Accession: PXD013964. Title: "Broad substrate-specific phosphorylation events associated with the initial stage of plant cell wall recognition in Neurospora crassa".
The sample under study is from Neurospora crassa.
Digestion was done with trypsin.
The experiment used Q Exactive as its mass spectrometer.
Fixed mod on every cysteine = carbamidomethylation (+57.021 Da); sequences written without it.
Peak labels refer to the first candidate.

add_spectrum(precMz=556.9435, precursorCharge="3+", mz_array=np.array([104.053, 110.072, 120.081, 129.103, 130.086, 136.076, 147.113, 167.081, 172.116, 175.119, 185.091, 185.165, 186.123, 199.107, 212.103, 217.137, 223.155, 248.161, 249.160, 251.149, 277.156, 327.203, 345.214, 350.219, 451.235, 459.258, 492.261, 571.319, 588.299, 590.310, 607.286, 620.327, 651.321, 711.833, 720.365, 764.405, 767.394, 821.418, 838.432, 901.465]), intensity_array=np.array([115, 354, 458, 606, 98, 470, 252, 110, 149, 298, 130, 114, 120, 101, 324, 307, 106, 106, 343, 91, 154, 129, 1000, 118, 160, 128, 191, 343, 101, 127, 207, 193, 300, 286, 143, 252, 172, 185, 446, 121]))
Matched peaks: 147.113 (y1), 492.261 (y4), 607.286 (y5), 720.365 (y6), 821.418 (y7), 129.103 (y1-H2O), 130.086 (y1-NH3), 199.107 (b2-NH3), 120.081 (imm(F))
Call: KSWNGQFTIDCGKK
Match probability: 0.90
Could also be: -
Formula: C73H113N21O22S
Calculated mass: 1667.8090 Da
Mass error: -0.2 ppm
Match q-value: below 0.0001
Protein match: Vacuolar protease A (pep-4, Q01294)
Measured neutral mass: 1667.809 Da
Order not fixed by the main ion series: K1-F7, C11-K13